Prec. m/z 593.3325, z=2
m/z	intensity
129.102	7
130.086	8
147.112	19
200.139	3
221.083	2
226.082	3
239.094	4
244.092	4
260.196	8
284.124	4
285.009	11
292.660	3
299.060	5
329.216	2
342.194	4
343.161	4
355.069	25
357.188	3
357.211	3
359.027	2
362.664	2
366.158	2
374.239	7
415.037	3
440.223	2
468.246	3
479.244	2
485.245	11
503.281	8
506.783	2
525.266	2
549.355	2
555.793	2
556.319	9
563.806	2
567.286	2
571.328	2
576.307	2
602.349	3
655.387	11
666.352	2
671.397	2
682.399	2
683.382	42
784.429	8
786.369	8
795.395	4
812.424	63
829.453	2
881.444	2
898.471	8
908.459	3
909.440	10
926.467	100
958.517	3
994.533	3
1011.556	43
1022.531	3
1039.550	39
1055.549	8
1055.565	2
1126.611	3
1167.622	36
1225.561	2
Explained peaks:
y1 +K 147.11
y2 +I 260.20
y3 +N 374.24
y4 +E 503.28
y5 +V 602.35
y8 +EQV 958.52
b3 +RAE 357.19
b4 +Q 485.25
b5(2+) +V 292.66
b6 +V 683.38
b6(2+) 342.19
b7 +E 812.42
b8 +N 926.47
b9 +I 1039.55
y1-H2O 129.10
y1-NH3 130.09
y3-NH3 357.21
b5-NH3 567.29
b6-NH3 666.35
b7-NH3 795.40
b8-H2O 908.46
b8-NH3 909.44
b9-NH3 1022.53
a6 655.39
a7 784.43
a8 898.47
a9 1011.56
internal EN-H2O 226.08
internal EN 244.09
internal VEN 343.16
Suggested sequence: RAEQVVENIK
Certainty: confident, 99%
Modifications: none; Formula: C50H88N16O17; Monoisotopic mass: 1184.6513 Da; Precursor mass error: -0.7 ppm; Backbone bonds with an ion: 8 of 9; Taxon: Staphylococcus aureus; Observed mass: 1184.650 Da

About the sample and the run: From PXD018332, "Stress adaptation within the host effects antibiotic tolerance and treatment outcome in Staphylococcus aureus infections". The material is from Staphylococcus aureus. The study asks how host-mediated stress (acidic pH, neutrophils, murine abscesses) and antibiotic treatment promote antibiotic-tolerant persisters in Staphylococcus aureus. Proteomics of insoluble protein fractions was used to link protein aggregation with dormancy and regrowth. Recorded for this sample: extract: insoluble protein fraction, trypsin digest. The peptides result from digestion with trypsin. Instrument of acquisition: Q Exactive.